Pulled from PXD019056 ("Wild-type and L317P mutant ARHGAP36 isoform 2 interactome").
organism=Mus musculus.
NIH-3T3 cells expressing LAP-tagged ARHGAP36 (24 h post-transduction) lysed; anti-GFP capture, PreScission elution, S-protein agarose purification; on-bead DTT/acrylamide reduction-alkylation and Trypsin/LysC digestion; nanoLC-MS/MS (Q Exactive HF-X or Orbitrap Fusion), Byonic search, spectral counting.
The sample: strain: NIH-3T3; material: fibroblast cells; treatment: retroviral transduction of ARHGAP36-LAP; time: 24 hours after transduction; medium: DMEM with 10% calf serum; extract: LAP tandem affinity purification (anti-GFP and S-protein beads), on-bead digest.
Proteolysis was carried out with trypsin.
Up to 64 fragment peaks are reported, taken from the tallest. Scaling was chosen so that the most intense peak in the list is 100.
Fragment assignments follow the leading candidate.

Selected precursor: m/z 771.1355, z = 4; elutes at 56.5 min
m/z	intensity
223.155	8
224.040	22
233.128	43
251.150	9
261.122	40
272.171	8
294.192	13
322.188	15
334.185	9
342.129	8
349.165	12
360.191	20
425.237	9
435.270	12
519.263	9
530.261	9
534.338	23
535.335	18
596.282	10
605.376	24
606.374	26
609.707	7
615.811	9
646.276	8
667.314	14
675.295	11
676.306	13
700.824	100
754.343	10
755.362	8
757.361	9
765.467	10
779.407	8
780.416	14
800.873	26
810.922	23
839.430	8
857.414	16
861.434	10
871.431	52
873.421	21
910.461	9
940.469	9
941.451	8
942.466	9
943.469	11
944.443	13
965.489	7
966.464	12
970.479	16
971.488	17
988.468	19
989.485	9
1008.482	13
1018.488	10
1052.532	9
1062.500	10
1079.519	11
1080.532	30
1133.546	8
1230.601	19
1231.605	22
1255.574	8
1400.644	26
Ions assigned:
519.26 y4
988.47 y8
530.26 y9++
1400.64 y12
700.82 y12++
757.36 y13++
800.87 y14++
857.41 y15++
941.45 y25+++
646.28 b5
873.42 b7
1255.57 b11
970.48 y8-H2O
971.49 y8-H2O iso1
Plausible peptides: {"MKEEQVQGPVELLSIPEDAPEKDWASR": "probable"}
PTMs: none | Error: +0.1 ppm | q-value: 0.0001 | Protein match: ESF1 homolog (Esf1, Q3V1V3) | Position in protein: 388-414 | Species: Mus musculus | Residues whose order the peaks leave open: M1-K2, E3-Q5, V6-Q7, G8-E11, P16-D18, P20-D23, W24-R27